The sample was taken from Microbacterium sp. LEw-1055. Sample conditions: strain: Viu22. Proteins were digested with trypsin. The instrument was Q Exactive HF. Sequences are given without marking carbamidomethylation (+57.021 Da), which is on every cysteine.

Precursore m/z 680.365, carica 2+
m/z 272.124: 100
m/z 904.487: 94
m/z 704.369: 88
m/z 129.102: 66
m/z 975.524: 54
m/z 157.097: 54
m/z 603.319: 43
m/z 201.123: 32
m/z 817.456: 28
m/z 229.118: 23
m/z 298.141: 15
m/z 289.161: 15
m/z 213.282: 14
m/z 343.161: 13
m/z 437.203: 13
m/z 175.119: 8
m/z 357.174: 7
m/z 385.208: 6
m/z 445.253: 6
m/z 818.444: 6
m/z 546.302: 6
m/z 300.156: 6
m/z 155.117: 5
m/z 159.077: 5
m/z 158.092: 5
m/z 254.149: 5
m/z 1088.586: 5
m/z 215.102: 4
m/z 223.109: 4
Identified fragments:
129.102,a2
157.097,b2
158.092,y1-NH3
159.077,int(AS)
175.119,y1
201.123,int(SI)
215.102,int(VD)
229.118,int(DL)
272.124,b3
289.161,y3
300.156,int(DLA)
385.208,b4
445.253,y5
546.302,y6
603.319,y7
704.369,y8
817.456,y9
904.487,y10
975.524,y11
First choice: GVDLASITGTGVGGR
Confidence: 99%
PTMs: none; Theoretical neutral mass: 1358.7154 Da; Bond coverage: 11 of 14; Order taken from the database: G1-V2, G11-V12